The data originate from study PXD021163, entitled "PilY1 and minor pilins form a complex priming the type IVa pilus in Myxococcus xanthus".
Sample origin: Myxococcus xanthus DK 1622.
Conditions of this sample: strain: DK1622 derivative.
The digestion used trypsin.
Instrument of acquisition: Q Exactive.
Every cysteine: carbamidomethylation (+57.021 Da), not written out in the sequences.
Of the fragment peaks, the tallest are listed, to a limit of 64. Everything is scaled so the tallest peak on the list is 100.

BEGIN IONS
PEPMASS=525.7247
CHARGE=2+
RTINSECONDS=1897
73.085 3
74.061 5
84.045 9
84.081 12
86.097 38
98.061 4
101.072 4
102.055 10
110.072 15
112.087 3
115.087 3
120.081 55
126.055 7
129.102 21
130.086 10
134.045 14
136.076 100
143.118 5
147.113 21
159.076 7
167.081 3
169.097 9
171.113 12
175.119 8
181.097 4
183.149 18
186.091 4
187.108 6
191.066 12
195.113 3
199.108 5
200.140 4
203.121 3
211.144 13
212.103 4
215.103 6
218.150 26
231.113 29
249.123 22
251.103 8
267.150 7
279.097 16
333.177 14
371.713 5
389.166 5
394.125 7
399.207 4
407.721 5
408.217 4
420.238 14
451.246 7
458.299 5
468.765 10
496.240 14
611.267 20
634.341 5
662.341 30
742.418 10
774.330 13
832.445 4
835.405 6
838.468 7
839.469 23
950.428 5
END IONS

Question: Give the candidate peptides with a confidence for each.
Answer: EFYDYDAK
Match confidence: firm, 99%

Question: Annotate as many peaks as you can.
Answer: y1 = 147.113; y2 = 218.150; y3 = 333.177; y4 = 496.240; y5 = 611.267; y6 = 774.330; y1-18 = 129.102; y1-17 = 130.086; y2-18 = 200.140; a1 = 102.055; a2 = 249.123; DYD internal = 394.125; imm(E-18) = 84.045; imm(K-17) = 84.081; imm(F) = 120.081; imm(Y) = 136.076

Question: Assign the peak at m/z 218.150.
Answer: The peak at m/z 218.150 is assigned to y2, which represents the last 2 residues (AK), charge 1+.

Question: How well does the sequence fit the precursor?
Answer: A theoretical m/z of 525.7244 puts the error at +0.6 ppm.

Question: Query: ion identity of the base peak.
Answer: m/z 136.076 represents imm(Y), namely the immonium ion of tyrosine.